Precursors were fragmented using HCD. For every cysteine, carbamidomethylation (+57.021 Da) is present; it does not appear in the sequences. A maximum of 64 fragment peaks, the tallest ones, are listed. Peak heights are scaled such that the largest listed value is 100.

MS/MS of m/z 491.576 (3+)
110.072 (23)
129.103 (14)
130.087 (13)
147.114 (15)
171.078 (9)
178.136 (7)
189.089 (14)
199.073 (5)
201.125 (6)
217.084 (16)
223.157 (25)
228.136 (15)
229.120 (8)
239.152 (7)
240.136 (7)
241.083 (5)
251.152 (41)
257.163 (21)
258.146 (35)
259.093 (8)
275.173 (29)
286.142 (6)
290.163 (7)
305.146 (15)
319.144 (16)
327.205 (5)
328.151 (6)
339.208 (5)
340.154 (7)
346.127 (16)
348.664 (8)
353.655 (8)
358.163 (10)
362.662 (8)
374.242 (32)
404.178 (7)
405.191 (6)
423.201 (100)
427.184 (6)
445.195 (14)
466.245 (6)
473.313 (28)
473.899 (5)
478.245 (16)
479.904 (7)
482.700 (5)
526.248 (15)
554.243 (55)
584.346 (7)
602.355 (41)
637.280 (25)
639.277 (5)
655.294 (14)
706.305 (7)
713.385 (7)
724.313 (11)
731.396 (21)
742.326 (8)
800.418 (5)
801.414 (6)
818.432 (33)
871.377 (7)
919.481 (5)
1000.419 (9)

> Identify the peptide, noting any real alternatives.
HLGDMTSEEVVQK, probability 0.99

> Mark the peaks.
y1 (147.114), y2 (275.173), y3 (374.242), y4 (473.313), y5 (602.355), y6 (731.396), y7 (818.432), y8 (919.481), b2 (251.152), b4 (423.201), b5 (554.243), b6 (655.294), b6++ (328.151), b7 (742.326), b8 (871.377), b9 (1000.419), y1-H2O (129.103), y1-NH3 (130.087), y2-H2O (257.163), y2-NH3 (258.146), y5-H2O (584.346), y6-H2O (713.385), y7-H2O (800.418), y7-NH3 (801.414), b3-H2O (290.163), b4-H2O (405.191), b6-H2O (637.280), b6-H2O++ (319.144), b7-H2O (724.313), b7-H2O++ (362.662), b8-H2O++ (427.184), a2 (223.157), a5 (526.248), int(TS-H2O) (171.078), int(TS) (189.089), int(SE-H2O) (199.073), int(EV-CO) (201.125), int(SE) (217.084), int(VQ) (228.136), int(EV) (229.120), int(EE-H2O) (241.083), int(EE) (259.093), int(LGD) (286.142), int(VVQ) (327.205), int(EEV-H2O) (340.154), int(SEE) (346.127), int(EEV) (358.163), int(SEEV) (445.195), imm. H (110.072)

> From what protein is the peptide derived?
Cathepsin K (CTSK, P43235), residues 77 to 89.

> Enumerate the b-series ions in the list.
b2, b4, b5, b6, b7, b8 and b9.